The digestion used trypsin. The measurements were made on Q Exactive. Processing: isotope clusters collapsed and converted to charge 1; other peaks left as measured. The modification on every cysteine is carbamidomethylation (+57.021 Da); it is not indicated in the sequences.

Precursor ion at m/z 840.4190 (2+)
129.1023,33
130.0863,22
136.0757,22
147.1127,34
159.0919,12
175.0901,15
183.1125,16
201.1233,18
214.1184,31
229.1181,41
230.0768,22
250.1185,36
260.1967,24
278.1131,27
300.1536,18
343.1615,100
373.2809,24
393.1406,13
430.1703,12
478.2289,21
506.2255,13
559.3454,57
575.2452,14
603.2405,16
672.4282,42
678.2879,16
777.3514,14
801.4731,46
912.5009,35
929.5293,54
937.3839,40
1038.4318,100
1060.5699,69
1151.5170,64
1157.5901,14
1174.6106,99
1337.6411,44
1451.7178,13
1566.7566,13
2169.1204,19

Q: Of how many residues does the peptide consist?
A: It has 14 residues.

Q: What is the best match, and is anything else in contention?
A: IDNYNMQELGELIK (prob. 0.99)

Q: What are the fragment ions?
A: 129.1023: y1-H2O, 130.0863: y1-NH3, 136.0757: immonium Y, 147.1127: y1, 201.1233: a2, 229.1181: b2, 230.0768: internal-DN, 250.1185: internal-NY-CO, 260.1967: y2, 278.1131: internal-NY, 300.1536: internal-ELG, 343.1615: b3, 373.2809: y3, 393.1406: internal-DNY, 478.2289: a4, 506.2255: b4, 559.3454: y5, 603.2405: b5-NH3, 672.4282: y6, 801.4731: y7, 912.5009: y8-NH3, 929.5293: y8, 1060.5699: y9, 1157.5901: y10-NH3, 1174.6106: y10, 1451.7178: y12, 1566.7566: y13

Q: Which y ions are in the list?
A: y1, y2, y3, y5, y6, y7, y8, y9, y10, y12 and y13.